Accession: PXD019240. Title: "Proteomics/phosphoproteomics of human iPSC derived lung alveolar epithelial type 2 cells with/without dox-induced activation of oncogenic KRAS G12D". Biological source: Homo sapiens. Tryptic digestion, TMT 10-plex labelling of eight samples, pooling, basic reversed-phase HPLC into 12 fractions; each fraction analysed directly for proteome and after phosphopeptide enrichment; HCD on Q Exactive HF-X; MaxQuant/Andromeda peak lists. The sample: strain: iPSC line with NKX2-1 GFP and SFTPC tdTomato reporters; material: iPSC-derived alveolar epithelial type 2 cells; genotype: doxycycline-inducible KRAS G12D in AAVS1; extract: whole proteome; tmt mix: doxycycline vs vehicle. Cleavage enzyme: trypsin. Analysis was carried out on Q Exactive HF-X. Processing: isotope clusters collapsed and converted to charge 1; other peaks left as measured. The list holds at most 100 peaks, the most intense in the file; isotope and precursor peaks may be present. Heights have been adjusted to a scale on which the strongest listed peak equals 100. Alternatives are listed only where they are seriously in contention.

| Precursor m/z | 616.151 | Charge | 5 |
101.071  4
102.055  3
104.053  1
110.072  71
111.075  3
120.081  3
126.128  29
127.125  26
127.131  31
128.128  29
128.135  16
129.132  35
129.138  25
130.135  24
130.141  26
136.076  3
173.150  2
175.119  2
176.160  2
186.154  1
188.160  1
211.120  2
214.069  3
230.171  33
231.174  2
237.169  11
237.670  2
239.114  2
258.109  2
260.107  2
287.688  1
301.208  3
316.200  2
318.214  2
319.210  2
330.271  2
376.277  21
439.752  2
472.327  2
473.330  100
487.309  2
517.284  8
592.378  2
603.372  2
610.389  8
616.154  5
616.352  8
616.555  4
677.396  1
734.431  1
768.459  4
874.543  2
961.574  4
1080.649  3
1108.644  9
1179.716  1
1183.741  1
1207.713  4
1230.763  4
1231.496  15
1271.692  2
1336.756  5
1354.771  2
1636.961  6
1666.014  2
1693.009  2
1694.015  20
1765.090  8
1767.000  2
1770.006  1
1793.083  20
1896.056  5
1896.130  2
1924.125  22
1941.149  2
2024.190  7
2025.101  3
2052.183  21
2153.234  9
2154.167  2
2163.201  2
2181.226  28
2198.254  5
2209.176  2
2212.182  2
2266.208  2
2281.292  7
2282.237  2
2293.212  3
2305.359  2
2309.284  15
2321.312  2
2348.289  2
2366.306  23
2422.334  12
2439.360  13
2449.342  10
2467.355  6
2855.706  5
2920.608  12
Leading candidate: [+229.1629]-ATDK[+229.1629]SFVEK[+229.1629]VMQEQGTHPK[+229.1629]
Reliability: 0.99
Not ruled out: none close
Monoisotopic mass: 3075.7198 Da
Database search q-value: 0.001
Stretches of unproven order: T2-D3
Fragment ions: 101.071 is Imm-Q | 102.055 is Imm-E | 104.053 is Imm-M | 110.072 is Imm-H | 111.075 is Imm-H isotope | 120.081 is Imm-F | 126.128 is tag reporter | 127.125 is tag reporter | 127.131 is tag reporter | 128.128 is tag reporter | 128.135 is tag reporter | 129.132 is tag reporter | 129.138 is tag reporter | 130.135 is tag reporter | 130.141 is tag reporter | 211.120 is int(TH-CO) | 230.171 is intact tag | 231.174 is intact tag isotope | 237.169 is y2++ | 237.670 is y2++ isotope | 239.114 is int(TH) | 258.109 is int(QE) | 260.107 is int(MQ) | 301.208 is b1 | 376.277 is y1 | 439.752 is y6-H2O++ | 473.330 is y2 | 487.309 is int(EK[+229.1629]) | 517.284 is b3 | 592.378 is y3-H2O | 610.389 is y3 | 616.154 is prec^5 | 616.352 is prec^5 isotope | 616.555 is prec^5 2nd isotope | 768.459 is y5 | 874.543 is b4 | 961.574 is b5 | 1080.649 is a6 | 1108.644 is b6 | 1179.716 is a7 | 1207.713 is b7 | 1336.756 is b8 | 1666.014 is a9 | 1694.015 is b9 | 1765.090 is a10 | 1793.083 is b10 | 1896.130 is a11 | 1924.125 is b11 | 2024.190 is a12 | 2052.183 is b12 | 2153.234 is a13 | 2163.201 is b13-H2O | 2181.226 is b13 | 2281.292 is a14 | 2309.284 is b14 | 2348.289 is b15-H2O | 2366.306 is b15 | 2439.360 is a16 | 2449.342 is b16-H2O | 2467.355 is b16